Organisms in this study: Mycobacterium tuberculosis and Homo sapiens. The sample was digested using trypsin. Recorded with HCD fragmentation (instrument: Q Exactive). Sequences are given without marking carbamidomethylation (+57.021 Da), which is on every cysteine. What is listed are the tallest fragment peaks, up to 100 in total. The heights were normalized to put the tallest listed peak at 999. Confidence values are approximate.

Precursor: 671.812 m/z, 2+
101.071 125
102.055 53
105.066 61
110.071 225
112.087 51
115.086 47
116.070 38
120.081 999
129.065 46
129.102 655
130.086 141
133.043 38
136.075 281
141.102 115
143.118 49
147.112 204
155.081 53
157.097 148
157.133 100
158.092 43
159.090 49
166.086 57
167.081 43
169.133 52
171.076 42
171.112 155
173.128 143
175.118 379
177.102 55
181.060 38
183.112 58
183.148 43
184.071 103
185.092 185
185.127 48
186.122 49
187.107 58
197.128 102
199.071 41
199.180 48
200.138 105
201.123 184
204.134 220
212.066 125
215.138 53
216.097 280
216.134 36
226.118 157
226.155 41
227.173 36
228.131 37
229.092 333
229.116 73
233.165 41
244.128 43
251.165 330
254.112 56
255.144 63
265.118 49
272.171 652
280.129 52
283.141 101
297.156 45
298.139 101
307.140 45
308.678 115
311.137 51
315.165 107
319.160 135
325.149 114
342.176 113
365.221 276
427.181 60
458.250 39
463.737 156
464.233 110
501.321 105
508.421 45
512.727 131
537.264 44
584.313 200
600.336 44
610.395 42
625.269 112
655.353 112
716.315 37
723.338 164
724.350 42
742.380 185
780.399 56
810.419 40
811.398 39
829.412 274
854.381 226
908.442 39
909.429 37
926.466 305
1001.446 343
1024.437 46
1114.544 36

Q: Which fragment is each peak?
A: 112.087 [Imm-R-NH3] | 120.081 [Imm-F] | 136.075 [Imm-Y] | 158.092 [y1-NH3] | 175.118 [y1] | 212.066 [b2-NH3] | 229.092 [b2] | 255.144 [y2-NH3] | 272.171 [y2] | 325.149 [b3-NH3] | 342.176 [b3] | 723.338 [y6] | 854.381 [y7] | 1001.446 [y8]

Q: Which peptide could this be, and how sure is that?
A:
* NNIFMSNSYPR	0.99

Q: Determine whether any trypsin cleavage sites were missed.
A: No, none.

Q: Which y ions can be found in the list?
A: y1, y2, y6, y7 and y8.